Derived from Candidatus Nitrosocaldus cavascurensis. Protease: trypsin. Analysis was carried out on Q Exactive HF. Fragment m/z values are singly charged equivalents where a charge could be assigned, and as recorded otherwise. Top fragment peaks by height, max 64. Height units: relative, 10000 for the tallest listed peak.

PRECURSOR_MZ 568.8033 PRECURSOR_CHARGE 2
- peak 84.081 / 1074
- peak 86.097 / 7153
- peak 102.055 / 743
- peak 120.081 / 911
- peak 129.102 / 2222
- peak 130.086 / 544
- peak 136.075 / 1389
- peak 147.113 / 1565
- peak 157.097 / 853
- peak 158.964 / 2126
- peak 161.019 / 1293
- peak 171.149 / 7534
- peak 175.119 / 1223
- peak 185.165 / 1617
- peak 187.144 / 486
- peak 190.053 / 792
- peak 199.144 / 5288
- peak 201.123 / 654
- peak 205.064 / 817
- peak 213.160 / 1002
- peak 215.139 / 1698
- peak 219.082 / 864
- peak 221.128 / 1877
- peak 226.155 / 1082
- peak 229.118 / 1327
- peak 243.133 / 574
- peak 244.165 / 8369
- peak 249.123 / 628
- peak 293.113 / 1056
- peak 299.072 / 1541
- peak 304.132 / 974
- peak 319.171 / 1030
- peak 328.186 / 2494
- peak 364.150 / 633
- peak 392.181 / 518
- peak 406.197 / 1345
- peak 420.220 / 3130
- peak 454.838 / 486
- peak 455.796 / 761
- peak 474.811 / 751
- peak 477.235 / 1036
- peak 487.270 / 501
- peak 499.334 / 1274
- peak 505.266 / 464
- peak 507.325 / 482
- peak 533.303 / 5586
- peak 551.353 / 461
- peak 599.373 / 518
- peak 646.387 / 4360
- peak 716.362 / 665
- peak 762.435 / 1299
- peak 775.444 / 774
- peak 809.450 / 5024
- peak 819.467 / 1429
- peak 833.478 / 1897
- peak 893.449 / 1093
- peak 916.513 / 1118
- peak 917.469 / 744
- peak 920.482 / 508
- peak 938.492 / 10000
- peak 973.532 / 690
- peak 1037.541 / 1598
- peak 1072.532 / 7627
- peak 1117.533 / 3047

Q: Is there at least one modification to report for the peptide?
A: Yes. The peptide carries the following: oxidation on M3.

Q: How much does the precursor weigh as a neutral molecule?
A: The expression (m/z − 1.00728) × 2 evaluates to 1135.592 Da.

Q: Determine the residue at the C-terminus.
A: Residue: lysine (K).

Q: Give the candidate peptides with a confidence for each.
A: VGM[Oxidation]AYELIPK (99%)

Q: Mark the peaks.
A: 147.113 is y1, 244.165 is y2, 599.373 is y5, 762.435 is y6, 833.478 is y7, 1037.541 is y9, 157.097 is b2, 304.132 is b3, 893.449 is b8, 130.086 is y1-NH3, 226.155 is y2-H2O, 916.513 is y8-CH4SO, 973.532 is y9-CH4SO, 716.362 is b7-CH4SO, 129.102 is a2, 364.150 is int. AYE, 406.197 is int. YEL, 477.235 is int. AYEL, 84.081 is imm K-NH3, 86.097 is imm L/I, 102.055 is imm E, 136.075 is imm Y

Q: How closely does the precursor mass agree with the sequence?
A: Calc. m/z 568.8046, error -2.4 ppm.

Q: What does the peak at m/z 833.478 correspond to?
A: m/z 833.478 is labelled y7, which refers to the last 7 residues (AYELIPK), charge 1+.